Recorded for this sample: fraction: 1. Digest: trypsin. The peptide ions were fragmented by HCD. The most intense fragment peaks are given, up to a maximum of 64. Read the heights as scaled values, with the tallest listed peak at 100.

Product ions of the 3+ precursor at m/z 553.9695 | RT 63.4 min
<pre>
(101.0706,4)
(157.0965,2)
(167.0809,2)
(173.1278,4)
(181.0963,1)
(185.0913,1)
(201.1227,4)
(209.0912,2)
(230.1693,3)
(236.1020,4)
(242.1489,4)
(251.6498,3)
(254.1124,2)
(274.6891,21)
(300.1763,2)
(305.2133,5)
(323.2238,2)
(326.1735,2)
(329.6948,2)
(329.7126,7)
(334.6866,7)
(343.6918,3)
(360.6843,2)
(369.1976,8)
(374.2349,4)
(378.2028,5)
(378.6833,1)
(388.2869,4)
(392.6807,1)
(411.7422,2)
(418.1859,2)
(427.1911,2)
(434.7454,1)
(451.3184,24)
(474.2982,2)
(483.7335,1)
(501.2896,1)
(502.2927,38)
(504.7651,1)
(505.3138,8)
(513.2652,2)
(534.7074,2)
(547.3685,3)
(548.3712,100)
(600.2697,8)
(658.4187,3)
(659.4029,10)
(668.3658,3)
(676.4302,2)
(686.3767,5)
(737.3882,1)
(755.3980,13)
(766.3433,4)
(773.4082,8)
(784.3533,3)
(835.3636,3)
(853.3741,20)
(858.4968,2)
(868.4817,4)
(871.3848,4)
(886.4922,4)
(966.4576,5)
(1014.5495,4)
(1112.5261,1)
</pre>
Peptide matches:
#1 (tmtpro)-S(ph)QPSSLQPK(tmtpro) 99%
PTMs: a TMTpro tag on the N-terminus, phosphorylation on S1 and a TMTpro tag on K9
Molecular formula: C57[13C]14H121N14[15N]4O24P
Monoisotopic mass: 1658.8890 Da
Precursor error: -1.4 ppm
Explained intensity: 71%
Cleavages seen: 6 of 8
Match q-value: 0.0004
Neutral mass: 1658.887 Da
Explained peaks: imm(Q) at 101.0706, int. PS-28 at 157.0965, int. PS-18 at 167.0809, int. SL-28 at 173.1278, int. PS at 185.0913, int. SL at 201.1227, int. LQ at 242.1489, y2^2 at 274.6891, intact tag at 305.2133, y1 at 451.3184, b2-98 at 502.2927, int. PSSLQ at 513.2652, y2 at 548.3712, b2 at 600.2697, y3-18 at 658.4187, y3-17 at 659.4029, y3 at 676.4302, b4-98 at 686.3767, b4-18 at 766.3433, b5-98 at 773.4082, b4 at 784.3533, b5-18 at 853.3741, b5 at 871.3848, b6-98 at 886.4922, b6-18 at 966.4576, b7-98 at 1014.5495, b7 at 1112.5261